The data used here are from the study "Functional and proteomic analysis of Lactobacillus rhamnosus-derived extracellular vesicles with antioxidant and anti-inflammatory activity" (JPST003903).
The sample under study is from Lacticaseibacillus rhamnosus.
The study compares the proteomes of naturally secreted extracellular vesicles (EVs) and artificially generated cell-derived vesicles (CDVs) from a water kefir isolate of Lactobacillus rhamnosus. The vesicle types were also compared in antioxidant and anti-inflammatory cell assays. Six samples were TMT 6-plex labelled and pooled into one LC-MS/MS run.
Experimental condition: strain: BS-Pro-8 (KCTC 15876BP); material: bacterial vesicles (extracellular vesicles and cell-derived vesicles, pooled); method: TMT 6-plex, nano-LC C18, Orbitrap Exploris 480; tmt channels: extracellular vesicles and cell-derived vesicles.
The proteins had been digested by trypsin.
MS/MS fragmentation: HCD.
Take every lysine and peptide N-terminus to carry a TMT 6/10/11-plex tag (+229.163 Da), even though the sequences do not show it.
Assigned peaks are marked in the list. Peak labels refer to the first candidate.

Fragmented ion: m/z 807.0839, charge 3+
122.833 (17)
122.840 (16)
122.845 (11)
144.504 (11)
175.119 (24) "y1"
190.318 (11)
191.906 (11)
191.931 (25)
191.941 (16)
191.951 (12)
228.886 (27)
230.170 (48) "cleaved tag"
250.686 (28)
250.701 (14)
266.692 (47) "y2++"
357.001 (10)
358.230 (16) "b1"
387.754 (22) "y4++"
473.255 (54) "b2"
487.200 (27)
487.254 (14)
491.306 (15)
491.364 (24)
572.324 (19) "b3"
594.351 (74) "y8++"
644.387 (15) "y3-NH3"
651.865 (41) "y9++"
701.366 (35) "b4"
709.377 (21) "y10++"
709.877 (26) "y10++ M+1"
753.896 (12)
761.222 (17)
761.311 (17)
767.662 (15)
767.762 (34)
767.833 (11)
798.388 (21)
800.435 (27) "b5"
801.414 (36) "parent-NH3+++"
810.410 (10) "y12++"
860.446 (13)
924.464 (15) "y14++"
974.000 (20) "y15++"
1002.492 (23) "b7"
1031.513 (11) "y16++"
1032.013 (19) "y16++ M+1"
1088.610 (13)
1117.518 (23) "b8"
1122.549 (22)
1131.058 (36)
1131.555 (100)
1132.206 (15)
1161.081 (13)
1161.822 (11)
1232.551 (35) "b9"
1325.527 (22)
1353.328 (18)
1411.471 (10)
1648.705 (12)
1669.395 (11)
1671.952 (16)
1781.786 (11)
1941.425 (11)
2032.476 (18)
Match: QDVEVSDDDVNAELEKR (almost certain)
Theoretical neutral mass: 2418.2280 Da; Mass error: +0.8 ppm; Bond coverage: 11 of 16; Source protein: Trigger factor (tig, A0AAP8LX14); Position in protein: 129-145; Observed mass: 2418.230 Da